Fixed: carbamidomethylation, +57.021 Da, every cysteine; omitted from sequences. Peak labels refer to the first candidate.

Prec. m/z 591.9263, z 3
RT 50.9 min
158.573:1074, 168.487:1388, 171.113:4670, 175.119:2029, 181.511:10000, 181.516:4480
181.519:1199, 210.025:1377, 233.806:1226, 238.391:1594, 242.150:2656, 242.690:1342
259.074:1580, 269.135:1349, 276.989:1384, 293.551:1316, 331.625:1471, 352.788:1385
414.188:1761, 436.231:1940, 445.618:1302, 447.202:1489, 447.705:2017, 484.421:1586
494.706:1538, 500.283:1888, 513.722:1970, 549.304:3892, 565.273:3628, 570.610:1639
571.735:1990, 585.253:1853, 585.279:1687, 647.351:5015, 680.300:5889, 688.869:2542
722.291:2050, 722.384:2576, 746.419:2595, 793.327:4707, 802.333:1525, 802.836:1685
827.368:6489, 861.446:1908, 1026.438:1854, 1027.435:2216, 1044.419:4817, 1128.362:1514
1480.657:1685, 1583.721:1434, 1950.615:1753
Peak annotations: 175.12 = y1 | 436.23 = y3 | 565.27 = y4 | 680.30 = y5 | 827.37 = y6 | 414.19 = y6(2+) | 1044.42 = y8 | 802.33 = y14(2+) | 171.11 = b2 | 242.15 = b3 | 722.29 = y12-H2O(2+) | 793.33 = y14-H2O(2+) | 802.84 = y14(2+) 13C
Candidate: GLAASGSWGCFDEFNR
Assignment confidence: 99%
Molecular formula: C77H108N22O25S
Precursor error: -0.3 ppm
Matched intensity: 35%
Backbone bonds with an ion: 8 of 15
Precursor neutral mass: 1772.757 Da

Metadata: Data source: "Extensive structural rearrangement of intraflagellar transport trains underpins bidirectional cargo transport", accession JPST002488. The specimen is from Chlamydomonas reinhardtii. The study determines the structure of retrograde intraflagellar transport trains in Chlamydomonas cilia using cryo-electron tomography and in situ cross-linking mass spectrometry. Cilia from a temperature-sensitive dynein-2 mutant, shifted to the restrictive temperature to enrich retrograde trains, were cross-linked with DSSO during deciliation. Size-exclusion fractions of the digest were analysed by LC-MS in two independent preparations. The sample: strain: CC-4422 (dhc1b-3, mt+); genotype: dhc1b-3 temperature-sensitive dynein-2 heavy chain mutant; material: cilia; treatment: 34 °C for 10 hours, in situ DSSO cross-linking; medium: Tris-acetate-phosphate (TAP); extract: DSSO cross-linked peptides, size exclusion chromatography fraction; fraction: SEC B12. Proteolysis: trypsin. The instrument in this experiment was Orbitrap Eclipse.